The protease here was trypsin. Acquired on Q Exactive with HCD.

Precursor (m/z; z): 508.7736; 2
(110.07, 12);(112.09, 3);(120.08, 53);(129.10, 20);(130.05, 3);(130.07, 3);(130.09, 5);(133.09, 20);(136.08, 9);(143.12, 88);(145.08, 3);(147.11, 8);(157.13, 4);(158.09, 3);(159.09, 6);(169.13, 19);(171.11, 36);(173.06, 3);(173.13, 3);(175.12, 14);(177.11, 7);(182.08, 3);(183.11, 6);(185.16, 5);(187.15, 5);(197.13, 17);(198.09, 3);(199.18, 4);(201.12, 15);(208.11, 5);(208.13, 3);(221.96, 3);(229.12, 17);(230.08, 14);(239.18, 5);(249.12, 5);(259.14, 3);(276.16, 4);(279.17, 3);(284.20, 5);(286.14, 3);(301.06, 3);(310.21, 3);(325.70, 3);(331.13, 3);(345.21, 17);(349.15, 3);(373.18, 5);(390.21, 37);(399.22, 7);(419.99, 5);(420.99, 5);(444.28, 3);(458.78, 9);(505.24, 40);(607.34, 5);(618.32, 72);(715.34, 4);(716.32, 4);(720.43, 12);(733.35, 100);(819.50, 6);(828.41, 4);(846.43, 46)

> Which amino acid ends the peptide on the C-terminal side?
K, that is, lysine.

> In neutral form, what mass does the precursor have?
1015.533 Da, the result of (m/z minus 1.00728) times 2.

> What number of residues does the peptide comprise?
Peptide length = 9 residues.

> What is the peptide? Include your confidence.
GIIDDARQ[Deamidated]K 95%

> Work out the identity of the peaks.
112.09 is imm. R-NH3, 129.10 is y1-H2O, 130.09 is y1-NH3, 143.12 is a2, 147.11 is y1, 171.11 is b2, 201.12 is internal ID-CO, 229.12 is internal ID, 284.20 is b3, 399.22 is b4, 618.32 is y5, 715.34 is y6-H2O, 716.32 is y6-NH3, 733.35 is y6, 846.43 is y7

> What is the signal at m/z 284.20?
The identity of the m/z 284.20 peak is b3: the first 3 residues (GII), charge 1+.